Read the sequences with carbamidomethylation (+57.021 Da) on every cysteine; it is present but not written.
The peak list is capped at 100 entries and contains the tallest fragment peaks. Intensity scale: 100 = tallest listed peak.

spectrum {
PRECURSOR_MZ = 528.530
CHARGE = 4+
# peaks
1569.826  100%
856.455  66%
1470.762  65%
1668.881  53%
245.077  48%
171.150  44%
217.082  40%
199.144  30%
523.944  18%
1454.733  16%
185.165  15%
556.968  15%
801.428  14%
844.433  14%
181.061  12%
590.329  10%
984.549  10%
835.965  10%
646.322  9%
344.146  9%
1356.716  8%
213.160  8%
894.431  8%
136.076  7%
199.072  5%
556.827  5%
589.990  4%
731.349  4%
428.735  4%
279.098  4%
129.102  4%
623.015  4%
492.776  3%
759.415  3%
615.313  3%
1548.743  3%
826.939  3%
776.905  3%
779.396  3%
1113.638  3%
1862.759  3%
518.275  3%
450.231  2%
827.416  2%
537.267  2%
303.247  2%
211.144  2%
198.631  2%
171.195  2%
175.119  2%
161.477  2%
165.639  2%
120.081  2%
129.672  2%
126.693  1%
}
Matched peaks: 171.150 -> internal VV-28, 175.119 -> y1, 199.144 -> internal VV, 211.144 -> internal PI, 217.082 -> a2, 245.077 -> b2, 344.146 -> b3, 428.735 -> y7^2, 492.776 -> y8^2, 523.944 -> y13^3, 556.827 -> y9^2, 556.968 -> y14^3, 589.990 -> y15^3, 623.015 -> y16^3, 646.322 -> y5, 776.905 -> y13-17^2, 856.455 -> y7, 984.549 -> y8, 1356.716 -> y11, 1470.762 -> y12, 1569.826 -> y13, 1668.881 -> y14
Suggested sequence: DEVVVVNEDKKPIENVER
Reliability: 99%
Molecular formula: C90H151N25O33
Theoretical neutral mass: 2110.0906 Da
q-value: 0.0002
Source protein: Uncharacterized protein LOC113499558 (LOC113499558, A0A7E5W5G5)
Protein's organism: Trichoplusia ni
Observed mass: 2110.091 Da
Residues whose order the peaks leave open: D1-E2, E8-D9, P12-I13, E14-E17

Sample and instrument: Species listed for the study: Spodoptera frugiperda and Trichoplusia ni. Digest: trypsin. Fragments with a clear isotope pattern were recalculated as singly charged ions.